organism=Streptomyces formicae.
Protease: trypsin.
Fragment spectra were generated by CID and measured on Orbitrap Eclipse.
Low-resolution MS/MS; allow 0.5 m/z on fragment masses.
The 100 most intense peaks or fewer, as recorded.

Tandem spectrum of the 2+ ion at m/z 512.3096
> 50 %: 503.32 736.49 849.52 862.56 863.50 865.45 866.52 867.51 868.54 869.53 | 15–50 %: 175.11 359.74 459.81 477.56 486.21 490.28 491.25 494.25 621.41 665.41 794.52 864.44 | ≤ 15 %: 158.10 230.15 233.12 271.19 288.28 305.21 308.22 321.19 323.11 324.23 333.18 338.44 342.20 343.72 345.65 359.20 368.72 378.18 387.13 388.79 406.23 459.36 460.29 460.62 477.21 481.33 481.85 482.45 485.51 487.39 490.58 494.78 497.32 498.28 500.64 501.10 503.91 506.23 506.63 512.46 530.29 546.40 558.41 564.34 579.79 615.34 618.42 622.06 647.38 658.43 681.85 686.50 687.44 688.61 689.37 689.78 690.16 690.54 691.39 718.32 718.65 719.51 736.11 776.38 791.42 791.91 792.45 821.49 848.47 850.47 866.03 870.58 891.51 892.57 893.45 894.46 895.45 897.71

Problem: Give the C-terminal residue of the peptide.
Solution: Arginine (R).

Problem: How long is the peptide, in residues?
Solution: Length: 7 residues.

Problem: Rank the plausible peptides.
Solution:
- (tmtpro)-TSATAIR, probability 0.95

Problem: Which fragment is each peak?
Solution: 158.10 (y1-NH3); 175.11 (y1); 271.19 (y2-NH3); 288.28 (y2); 342.20 (y3-NH3); 359.20 (y3); 406.23 (b1); 503.32 (precursor-H2O(2+)); 546.40 (b3-H2O); 564.34 (b3); 618.42 (y6); 647.38 (b4-H2O); 665.41 (b4); 736.49 (b5); 849.52 (b6); 850.47 (b6+i)

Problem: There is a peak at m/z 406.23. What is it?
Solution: The ion observed at m/z 406.23 is b1. It represents the first residue (T), charge 1+.

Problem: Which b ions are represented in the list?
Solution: b1, b3, b4, b5 and b6.

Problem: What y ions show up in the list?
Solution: y1, y2, y3 and y6.

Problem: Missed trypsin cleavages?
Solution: None.